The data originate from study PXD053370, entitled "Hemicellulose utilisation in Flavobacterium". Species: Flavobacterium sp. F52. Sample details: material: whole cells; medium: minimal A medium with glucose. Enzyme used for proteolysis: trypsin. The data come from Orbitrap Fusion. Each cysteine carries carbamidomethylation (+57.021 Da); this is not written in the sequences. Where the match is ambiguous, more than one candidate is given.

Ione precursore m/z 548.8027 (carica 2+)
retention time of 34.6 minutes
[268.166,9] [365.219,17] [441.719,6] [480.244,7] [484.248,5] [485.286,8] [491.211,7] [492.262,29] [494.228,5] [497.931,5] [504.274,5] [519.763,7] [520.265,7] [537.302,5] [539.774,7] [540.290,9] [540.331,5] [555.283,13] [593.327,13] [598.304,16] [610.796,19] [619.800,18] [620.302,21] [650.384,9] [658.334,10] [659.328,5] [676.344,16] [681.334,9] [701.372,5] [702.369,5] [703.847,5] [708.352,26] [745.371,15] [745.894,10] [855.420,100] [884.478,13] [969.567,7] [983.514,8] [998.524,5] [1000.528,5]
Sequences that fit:
#1 LKFDIDFAK [99%]
Explained intensity: 44%
Bond coverage: 6 of 8
Measured neutral mass: 1095.591 Da
Stretches of unproven order: F7-K9
Interpreted peaks:
[268.166,9][?] [365.219,17][y3] [441.719,6][?] [480.244,7][y4] [484.248,5][?] [485.286,8][?] [491.211,7][int FDID] [492.262,29][y8^2+] [494.228,5][?] [497.931,5][?] [504.274,5][b4] [519.763,7][?] [520.265,7][?] [537.302,5][?] [539.774,7][?] [540.290,9][p-NH3^2+] [540.331,5][?] [555.283,13][?] [593.327,13][y5] [598.304,16][?] [610.796,19][?] [619.800,18][?] [620.302,21][?] [650.384,9][?] [658.334,10][?] [659.328,5][?] [676.344,16][?] [681.334,9][?] [701.372,5][?] [702.369,5][?] [703.847,5][?] [708.352,26][y6] [745.371,15][?] [745.894,10][?] [855.420,100][y7] [884.478,13][?] [969.567,7][?] [983.514,8][y8] [998.524,5][?] [1000.528,5][?]